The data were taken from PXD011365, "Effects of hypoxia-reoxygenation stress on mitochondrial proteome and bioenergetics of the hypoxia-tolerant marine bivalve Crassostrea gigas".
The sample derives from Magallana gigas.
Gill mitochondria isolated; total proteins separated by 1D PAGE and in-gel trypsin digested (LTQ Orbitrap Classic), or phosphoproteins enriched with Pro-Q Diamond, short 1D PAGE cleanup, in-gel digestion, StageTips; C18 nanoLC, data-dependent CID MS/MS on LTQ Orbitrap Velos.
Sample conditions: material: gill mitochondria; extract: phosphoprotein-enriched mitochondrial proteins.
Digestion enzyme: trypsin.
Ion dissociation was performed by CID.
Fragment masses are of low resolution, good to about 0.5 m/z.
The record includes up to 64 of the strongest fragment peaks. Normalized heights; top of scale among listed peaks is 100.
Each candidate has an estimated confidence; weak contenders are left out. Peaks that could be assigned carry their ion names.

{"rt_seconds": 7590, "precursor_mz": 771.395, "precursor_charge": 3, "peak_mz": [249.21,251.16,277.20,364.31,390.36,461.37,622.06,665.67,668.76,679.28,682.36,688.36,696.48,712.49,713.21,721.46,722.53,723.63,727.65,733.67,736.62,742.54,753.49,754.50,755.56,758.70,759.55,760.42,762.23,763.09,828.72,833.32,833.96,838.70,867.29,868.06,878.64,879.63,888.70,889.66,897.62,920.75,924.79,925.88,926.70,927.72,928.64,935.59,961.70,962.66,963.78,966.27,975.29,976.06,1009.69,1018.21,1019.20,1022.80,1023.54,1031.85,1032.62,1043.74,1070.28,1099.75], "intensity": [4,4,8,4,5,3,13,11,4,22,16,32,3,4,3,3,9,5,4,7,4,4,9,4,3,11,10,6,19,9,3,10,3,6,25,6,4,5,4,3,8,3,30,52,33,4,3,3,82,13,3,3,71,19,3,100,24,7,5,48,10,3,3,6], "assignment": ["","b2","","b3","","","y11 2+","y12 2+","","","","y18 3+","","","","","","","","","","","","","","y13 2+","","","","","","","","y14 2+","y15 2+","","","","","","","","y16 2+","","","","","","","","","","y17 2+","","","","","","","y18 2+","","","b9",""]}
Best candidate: SYLTDGC(cam)WSPVRPSVFLVTK
Est. probability: 99%
PTMs: carbamidomethylation on C7 | Cleavages seen: 8 of 19 | Measured neutral mass: 2311.163 Da | Order not fixed by the main ion series: S1-Y2, P10-K20